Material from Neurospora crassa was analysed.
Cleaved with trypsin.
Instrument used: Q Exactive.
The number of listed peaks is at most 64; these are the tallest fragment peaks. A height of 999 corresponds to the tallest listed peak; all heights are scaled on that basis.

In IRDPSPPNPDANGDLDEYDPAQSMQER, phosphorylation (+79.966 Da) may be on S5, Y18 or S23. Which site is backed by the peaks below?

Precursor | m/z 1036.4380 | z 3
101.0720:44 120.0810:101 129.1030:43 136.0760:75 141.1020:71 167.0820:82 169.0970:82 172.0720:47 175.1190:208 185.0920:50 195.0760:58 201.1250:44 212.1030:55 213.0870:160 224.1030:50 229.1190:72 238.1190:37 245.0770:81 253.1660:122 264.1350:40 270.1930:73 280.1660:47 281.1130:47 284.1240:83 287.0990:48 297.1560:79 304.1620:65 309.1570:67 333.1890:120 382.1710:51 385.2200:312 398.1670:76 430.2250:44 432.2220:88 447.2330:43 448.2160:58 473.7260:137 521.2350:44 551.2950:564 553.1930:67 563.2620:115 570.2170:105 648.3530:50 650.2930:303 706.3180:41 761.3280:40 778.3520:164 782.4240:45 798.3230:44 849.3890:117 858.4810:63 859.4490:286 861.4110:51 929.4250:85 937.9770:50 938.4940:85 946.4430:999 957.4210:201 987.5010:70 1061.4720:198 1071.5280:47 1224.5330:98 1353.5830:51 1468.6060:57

The site is S5: IRDPS[+79.9663]PPNPDANGDLDEYDPAQSMQER. b8 at 957.4210, y10 at 1224.5330 and y12 at 1468.6060: consistent with S5, not with Y18. y5 at 650.2930, y8 at 946.4430 and b8 at 957.4210 can be explained by S5 but not by S23.

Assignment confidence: 99%
Peak assignments: {"imm Q": 101.0720, "imm Y": 136.0760, "PA-CO internal": 141.1020, "PA internal": 169.0970, "NG internal": 172.0720, "y1": 175.1190, "DP-CO internal": 185.0920, "DL-CO internal": 201.1250, "PN internal": 212.1030, "DP internal": 213.0870, "DL internal": 229.1190, "DE internal": 245.0770, "b2-NH3": 253.1660, "b2": 270.1930, "PDA internal": 284.1240, "NGD internal": 287.0990, "PAQ internal": 297.1560, "y2": 304.1620, "PPN internal": 309.1570, "b3": 385.2200, "NPDA internal": 398.1670, "b8-H3PO4^2": 430.2250, "y3": 432.2220, "y8^2": 473.7260, "PPNPD internal": 521.2350, "b5-H3PO4": 551.2950, "y4": 563.2620, "PDANGD internal": 570.2170, "b6-H3PO4": 648.3530, "y5": 650.2930, "y6-NH3": 761.3280, "y6": 778.3520, "y7": 849.3890, "b8-H3PO4": 859.4490, "y8-NH3": 929.4250, "y8": 946.4430, "b8": 957.4210, "y9": 1061.4720, "b10-H3PO4": 1071.5280, "y10": 1224.5330, "y11": 1353.5830, "y12": 1468.6060}